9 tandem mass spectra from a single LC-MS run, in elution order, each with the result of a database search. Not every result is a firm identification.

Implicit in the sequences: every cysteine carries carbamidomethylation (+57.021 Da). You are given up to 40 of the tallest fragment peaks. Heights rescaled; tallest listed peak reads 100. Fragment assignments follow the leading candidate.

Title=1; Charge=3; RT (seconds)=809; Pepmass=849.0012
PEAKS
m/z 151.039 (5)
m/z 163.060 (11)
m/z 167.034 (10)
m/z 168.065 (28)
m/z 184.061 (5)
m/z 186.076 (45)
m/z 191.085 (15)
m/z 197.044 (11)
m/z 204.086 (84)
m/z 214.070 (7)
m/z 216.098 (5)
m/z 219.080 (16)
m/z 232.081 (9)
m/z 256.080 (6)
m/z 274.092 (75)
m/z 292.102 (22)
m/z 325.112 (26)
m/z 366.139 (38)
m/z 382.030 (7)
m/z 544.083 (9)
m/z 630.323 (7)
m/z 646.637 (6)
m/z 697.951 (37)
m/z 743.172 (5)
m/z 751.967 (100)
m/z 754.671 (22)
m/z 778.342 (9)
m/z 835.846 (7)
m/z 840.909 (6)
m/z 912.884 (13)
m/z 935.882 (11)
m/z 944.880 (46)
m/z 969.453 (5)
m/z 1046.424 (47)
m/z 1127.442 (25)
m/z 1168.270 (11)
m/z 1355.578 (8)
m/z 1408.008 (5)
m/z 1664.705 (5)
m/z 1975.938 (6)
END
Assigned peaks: no assignments
Best match: none found

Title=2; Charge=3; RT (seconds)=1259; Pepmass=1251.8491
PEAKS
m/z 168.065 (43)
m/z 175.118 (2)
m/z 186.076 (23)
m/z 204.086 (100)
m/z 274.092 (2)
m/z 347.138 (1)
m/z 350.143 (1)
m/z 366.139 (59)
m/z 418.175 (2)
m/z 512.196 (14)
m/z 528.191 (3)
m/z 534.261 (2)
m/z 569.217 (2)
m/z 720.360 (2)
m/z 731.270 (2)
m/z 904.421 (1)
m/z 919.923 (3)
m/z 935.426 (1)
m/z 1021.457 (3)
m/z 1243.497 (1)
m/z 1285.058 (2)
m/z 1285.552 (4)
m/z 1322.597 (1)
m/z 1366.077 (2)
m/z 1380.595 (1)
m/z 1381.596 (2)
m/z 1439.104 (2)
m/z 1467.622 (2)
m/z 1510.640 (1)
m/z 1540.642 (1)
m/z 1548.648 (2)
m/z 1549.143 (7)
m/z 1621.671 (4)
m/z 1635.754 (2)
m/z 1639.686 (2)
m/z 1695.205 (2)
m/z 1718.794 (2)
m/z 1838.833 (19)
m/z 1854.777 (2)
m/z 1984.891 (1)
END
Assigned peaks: 204.09 ox HexNAc, 366.14 ox HexHexNAc, 168.07 ox HexNAc-2H2O, 186.08 ox HexNAc-H2O, 1838.83 Y1, 512.20 ox HexHexNAcFuc, 528.19 ox Hex2HexNAc, 1021.46 Y2^2+, 919.92 Y1^2+, 175.12 y1, 1635.75 Y0, 418.18 b4, 904.42 b9, 347.14 b3, 1984.89 Y1+Fuc
Best match: SCVAVTSAQPQNMSR, glycosylated (about 2118 Da of glycan, composition uncertain)
ID confidence: high, 90%
Other possibilities: none close

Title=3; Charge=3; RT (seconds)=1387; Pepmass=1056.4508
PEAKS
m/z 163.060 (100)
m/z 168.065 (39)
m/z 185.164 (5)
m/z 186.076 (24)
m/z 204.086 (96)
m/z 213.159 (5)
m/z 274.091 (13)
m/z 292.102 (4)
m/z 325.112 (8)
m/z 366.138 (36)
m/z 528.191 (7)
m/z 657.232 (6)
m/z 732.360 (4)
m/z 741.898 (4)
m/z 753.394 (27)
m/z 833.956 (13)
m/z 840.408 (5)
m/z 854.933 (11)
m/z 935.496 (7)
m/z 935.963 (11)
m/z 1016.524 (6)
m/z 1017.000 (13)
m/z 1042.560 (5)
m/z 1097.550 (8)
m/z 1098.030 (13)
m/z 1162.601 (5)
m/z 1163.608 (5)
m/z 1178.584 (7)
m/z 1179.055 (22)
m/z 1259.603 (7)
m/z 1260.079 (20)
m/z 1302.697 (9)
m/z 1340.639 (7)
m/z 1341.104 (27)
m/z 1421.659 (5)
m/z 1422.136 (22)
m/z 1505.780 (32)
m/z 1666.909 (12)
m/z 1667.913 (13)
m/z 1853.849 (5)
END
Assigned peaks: 204.09 ox HexNAc, 168.07 ox HexNAc-2H2O, 366.14 ox HexHexNAc, 1505.78 Y1, 753.39 Y1^2+, 186.08 ox HexNAc-H2O, 1098.03 Y5^2+, 1017.00 Y4^2+, 854.93 Y2^2+, 935.96 Y3^2+, 1302.70 Y0, 528.19 ox Hex2HexNAc, 185.16 a2, 213.16 b2, 1042.56 b9, 732.36 Y5^3+
Best match: VLLTYDTHVNK, glycosylated (about 1865 Da of glycan, composition uncertain)
ID confidence: high, 90%
Other possibilities: none close

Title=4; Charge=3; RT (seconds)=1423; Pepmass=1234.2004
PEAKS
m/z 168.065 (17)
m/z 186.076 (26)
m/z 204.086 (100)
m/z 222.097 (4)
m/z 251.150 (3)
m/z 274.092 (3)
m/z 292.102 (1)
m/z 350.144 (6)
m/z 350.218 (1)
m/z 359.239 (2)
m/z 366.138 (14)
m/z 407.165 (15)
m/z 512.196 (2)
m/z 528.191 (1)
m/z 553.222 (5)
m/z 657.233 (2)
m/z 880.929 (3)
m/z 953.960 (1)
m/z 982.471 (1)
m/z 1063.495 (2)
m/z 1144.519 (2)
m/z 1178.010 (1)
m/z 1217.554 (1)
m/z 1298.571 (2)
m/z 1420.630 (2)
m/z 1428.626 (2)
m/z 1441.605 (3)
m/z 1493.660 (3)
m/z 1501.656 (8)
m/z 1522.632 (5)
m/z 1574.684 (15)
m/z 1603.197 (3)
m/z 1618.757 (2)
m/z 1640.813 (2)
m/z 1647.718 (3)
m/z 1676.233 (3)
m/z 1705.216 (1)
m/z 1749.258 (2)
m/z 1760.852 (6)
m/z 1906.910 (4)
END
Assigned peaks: 204.09 ox HexNAc, 186.08 ox HexNAc-H2O, 168.07 ox HexNAc-2H2O, 366.14 ox HexHexNAc, 1760.85 Y1, 1906.91 Y1+Fuc, 880.93 Y1^2+, 274.09 ox NeuAc-H2O, 251.15 b2, 359.24 y3, 512.20 ox HexHexNAcFuc, 1144.52 Y4^2+, 1063.50 Y3^2+, 657.23 ox HexHexNAcNeuAc, 982.47 Y2^2+, 528.19 ox Hex2HexNAc, 953.96 Y1+Fuc^2+, 350.22 b3, 292.10 ox NeuAc
Best match: LHVGNYN[Glycan:HexNAc6Hex3Fuc1NeuAc1]GTAGDALR with an M+1 precursor
ID confidence: high, 90%
Other possibilities: none close
Molecular formula: C149H239N29O79
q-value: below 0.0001

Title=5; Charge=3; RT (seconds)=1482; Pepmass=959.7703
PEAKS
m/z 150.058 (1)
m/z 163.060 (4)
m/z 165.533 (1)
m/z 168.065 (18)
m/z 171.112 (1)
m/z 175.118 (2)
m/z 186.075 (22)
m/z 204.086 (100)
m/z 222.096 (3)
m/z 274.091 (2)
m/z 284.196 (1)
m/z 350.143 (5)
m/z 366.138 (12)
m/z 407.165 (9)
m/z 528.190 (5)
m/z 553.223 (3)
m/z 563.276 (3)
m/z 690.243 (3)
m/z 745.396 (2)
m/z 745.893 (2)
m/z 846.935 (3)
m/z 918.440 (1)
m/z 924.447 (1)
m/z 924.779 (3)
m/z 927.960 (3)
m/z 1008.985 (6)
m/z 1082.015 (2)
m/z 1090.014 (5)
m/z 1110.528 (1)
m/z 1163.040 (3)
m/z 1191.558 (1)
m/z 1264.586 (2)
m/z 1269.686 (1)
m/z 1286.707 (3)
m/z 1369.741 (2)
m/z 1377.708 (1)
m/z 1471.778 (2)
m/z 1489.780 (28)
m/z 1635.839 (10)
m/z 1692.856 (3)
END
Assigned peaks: 204.09 ox HexNAc, 1489.78 Y1, 186.08 ox HexNAc-H2O, 168.07 ox HexNAc-2H2O, 366.14 ox HexHexNAc, 1635.84 Y1+Fuc, 1008.99 Y4^2+, 1090.01 Y5^2+, 528.19 ox Hex2HexNAc, 1286.71 Y0, 846.94 Y2^2+, 1692.86 Y2, 563.28 y5, 927.96 Y3^2+, 175.12 y1, 745.89 Y1^2+ 13C, 745.40 Y1^2+, 284.20 b3, 171.11 b2
Best match: AVLVNNITTGER with an N-glycan of about 1591 Da, composition not settled
ID confidence: high, 90%
Other possibilities: none close

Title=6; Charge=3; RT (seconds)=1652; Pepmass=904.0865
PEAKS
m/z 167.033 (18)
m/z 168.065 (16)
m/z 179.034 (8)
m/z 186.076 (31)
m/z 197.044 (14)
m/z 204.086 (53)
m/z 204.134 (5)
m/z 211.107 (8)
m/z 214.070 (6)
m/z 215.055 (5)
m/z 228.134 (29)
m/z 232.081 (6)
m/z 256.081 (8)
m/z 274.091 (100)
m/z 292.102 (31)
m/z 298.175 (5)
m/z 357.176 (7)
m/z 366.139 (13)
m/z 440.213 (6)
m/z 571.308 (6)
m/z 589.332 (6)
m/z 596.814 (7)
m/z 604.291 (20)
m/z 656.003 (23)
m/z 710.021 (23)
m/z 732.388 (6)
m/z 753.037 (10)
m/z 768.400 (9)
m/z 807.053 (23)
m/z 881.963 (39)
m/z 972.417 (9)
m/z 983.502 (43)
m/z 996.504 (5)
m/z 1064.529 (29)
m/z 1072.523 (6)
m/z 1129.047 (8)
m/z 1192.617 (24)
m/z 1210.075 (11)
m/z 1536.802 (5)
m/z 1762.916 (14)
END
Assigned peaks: 274.09 ox NeuAc-H2O, 204.09 ox HexNAc, 983.50 Y1^2+, 881.96 Y0^2+, 186.08 ox HexNAc-H2O, 292.10 ox NeuAc, 228.13 b2, 1192.62 y11, 656.00 Y1^3+, 604.29 y6, 168.07 ox HexNAc-2H2O, 1762.92 Y0, 366.14 ox HexHexNAc, 768.40 y14^2+, 211.11 b2-NH3, 357.18 b3, 596.81 y11^2+, 571.31 b5, 732.39 y7, 589.33 int. PVTYK, 440.21 b4-H2O, 996.50 y9, 204.13 y2, 298.18 int. PVT
Best match: VQETLPVTYKPTSDGK with O-linked sugar of composition HexNAc1Hex1NeuAc2 (+947.323 Da); the site is not settled
ID confidence: high, 90%
Other possibilities: none close

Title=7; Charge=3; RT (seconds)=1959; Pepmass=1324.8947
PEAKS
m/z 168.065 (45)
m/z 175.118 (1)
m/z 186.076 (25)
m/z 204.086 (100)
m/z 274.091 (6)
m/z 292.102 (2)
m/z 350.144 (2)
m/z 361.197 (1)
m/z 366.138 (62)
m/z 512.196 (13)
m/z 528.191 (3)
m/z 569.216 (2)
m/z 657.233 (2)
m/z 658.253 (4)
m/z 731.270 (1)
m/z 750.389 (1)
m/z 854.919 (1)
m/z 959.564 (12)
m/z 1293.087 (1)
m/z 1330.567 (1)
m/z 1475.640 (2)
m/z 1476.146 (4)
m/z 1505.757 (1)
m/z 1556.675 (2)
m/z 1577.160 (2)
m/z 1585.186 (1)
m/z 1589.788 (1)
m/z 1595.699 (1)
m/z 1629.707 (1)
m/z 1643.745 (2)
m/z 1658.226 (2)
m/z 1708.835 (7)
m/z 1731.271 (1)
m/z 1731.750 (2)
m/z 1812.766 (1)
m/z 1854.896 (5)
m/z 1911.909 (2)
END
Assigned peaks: 204.09 ox HexNAc, 366.14 ox HexHexNAc, 168.07 ox HexNAc-2H2O, 186.08 ox HexNAc-H2O, 512.20 ox HexHexNAcFuc, 959.56 y9, 1708.84 Y1, 274.09 ox NeuAc-H2O, 1854.90 Y1+Fuc, 528.19 ox Hex2HexNAc, 657.23 ox HexHexNAcNeuAc, 1911.91 Y2, 292.10 ox NeuAc, 731.27 b7, 361.20 y3-H2O, 1505.76 Y0, 854.92 Y1^2+, 175.12 y1
Best match: EN[Glycan:HexNAc6Hex5Fuc1NeuAc1]TSDPSLVIAFGR with an M+1 precursor
ID confidence: high, 90%
Other possibilities: none close
Molecular formula: C160H259N25O90
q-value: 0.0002

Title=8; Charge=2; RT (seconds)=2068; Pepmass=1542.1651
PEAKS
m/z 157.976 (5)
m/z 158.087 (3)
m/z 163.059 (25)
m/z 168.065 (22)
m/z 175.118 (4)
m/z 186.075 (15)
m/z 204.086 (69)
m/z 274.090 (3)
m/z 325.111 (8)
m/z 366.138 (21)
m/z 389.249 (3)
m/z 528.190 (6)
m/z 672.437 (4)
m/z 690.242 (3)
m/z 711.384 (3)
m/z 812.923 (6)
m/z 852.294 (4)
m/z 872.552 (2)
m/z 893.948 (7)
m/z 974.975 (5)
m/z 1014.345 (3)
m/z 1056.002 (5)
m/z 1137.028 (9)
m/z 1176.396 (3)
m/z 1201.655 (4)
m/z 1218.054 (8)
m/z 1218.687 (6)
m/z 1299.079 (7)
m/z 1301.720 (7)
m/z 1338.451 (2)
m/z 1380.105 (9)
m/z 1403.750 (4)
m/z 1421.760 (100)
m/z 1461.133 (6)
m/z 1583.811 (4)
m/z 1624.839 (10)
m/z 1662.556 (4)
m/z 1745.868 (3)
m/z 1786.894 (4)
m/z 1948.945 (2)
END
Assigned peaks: 1421.76 Y1, 204.09 ox HexNAc, 168.07 ox HexNAc-2H2O, 366.14 ox HexHexNAc, 186.08 ox HexNAc-H2O, 1624.84 Y2, 893.95 Y3^2+, 1218.69 Y0, 528.19 ox Hex2HexNAc, 812.92 Y2^2+, 974.98 Y4^2+, 1056.00 Y5^2+, 672.44 y6, 1786.89 Y3, 175.12 y1, 711.38 Y1^2+, 389.25 y3, 872.55 y8, 1948.95 Y4
Best match: TNMSLGLILTR carrying about 1865 Da of N-glycan of unsettled composition
ID confidence: high, 90%
Other possibilities: none close

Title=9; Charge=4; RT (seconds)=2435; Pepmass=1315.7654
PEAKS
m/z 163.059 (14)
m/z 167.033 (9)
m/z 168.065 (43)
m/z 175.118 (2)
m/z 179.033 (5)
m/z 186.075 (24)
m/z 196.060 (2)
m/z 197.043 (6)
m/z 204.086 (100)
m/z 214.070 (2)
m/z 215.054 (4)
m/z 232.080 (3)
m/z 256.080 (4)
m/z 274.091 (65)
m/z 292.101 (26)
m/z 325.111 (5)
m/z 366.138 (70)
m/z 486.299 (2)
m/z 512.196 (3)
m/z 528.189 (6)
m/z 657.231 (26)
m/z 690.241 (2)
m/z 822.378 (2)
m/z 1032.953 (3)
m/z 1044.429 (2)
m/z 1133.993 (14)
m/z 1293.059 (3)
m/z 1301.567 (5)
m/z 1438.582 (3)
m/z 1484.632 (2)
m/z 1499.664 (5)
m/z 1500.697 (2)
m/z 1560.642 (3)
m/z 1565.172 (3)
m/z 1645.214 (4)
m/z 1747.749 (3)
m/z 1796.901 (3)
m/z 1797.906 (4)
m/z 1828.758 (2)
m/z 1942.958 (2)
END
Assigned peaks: no assignments
Best match: unidentified

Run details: Peptides were generated by digestion with trypsin. Tandem mass spectra were obtained by HCD.